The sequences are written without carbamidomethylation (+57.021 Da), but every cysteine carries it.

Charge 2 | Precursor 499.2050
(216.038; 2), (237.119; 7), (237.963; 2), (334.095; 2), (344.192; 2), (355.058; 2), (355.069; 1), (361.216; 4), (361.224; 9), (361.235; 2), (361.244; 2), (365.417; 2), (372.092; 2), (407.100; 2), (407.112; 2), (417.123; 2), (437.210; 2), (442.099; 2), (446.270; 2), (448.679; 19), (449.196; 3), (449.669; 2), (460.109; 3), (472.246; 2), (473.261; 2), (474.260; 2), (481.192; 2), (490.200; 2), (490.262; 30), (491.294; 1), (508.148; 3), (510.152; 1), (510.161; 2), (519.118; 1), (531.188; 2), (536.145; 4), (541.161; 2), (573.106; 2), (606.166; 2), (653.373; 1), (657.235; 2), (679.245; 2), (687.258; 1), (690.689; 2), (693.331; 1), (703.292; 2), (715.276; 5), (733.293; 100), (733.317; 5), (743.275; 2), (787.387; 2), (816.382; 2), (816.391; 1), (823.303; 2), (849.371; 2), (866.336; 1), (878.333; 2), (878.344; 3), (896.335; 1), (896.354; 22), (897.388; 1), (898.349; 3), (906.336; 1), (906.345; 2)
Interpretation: TYY(ph)ESVR
Estimated confidence: 99%
Next best: none in contention
Modified residues: phosphorylation on Y3
Monoisotopic mass: 996.3954 Da
Bonds covered: 5 of 6
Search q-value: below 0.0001
Source protein: Msx2-interacting protein (SPEN, Q96T58)
Neutral mass: 996.395 Da
Peak assignments: 361.216: y3, 490.262: y4, 733.293: y5, 896.354: y6, 448.679: y6^2+, 508.148: b3, 823.303: b6, 344.192: y3-NH3, 472.246: y4-H2O, 715.276: y5-H2O, 878.344: y6-H2O, 237.119: a2, 490.200: prec-H2O^2+, 407.100: int. YY(ph), 442.099: int. Y(ph)ES-H2O, 460.109: int. Y(ph)ES, 536.145: int. YY(ph)E

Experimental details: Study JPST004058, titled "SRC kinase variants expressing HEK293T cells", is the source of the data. Sample species: Homo sapiens. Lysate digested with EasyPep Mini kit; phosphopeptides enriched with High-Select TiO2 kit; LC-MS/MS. enzyme=trypsin.